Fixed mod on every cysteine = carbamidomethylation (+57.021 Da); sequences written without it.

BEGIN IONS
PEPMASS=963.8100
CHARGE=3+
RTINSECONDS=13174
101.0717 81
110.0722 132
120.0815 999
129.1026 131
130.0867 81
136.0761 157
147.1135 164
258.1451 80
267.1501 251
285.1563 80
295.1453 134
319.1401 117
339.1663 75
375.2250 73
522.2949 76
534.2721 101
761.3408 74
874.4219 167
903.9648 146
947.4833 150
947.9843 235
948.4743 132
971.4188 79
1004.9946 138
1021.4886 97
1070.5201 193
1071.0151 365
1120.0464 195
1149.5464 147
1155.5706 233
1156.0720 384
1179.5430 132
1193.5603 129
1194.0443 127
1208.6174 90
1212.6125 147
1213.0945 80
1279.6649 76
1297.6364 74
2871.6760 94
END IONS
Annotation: 147.1135 y1+ +K | 375.2250 y3+ +VE | 522.2949 y4+ +F | 903.9648 y14++ | 947.4833 y15++ +S | 1004.9946 y16++ +D | 1070.5201 y17++ +M | 1120.0464 y18++ +V | 1155.5706 y19++ +A | 1297.6364 y22++ +GNL | 295.1453 b2+ +FF | 1179.5430 b11+ | 129.1026 y1-H2O+ | 130.0867 y1-NH3+ | 258.1451 y2-H2O+ | 267.1501 a2+ | 285.1563 int GNL | 319.1401 int FGN | 101.0717 immonium Q | 120.0815 immonium F | 136.0761 immonium Y | 947.9843 y15++ 13C | 1071.0151 y17++ 13C | 1156.0720 y19++ 13C
Hits: {"FFGNLAVMDSPQQICERYPIFVEK selected as M+1": "90%"}
PTMs: only the fixed ones; Elemental formula: C132H198N32O37S2; Theoretical neutral mass: 2887.4037 Da; Cleavages seen: 11 of 23; Protein match: 26S proteasome non-ATPase regulatory subunit 5 (PSMD5, Q16401); Species: Homo sapiens; Neutral mass: 2888.408 Da (M+1 peak)

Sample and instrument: Sample origin: Homo sapiens. Sample details: material: cells; extract: HLA class I bound peptides (immunoprecipitation); fraction: SCX fraction 3. Note that fragmentation was by HCD.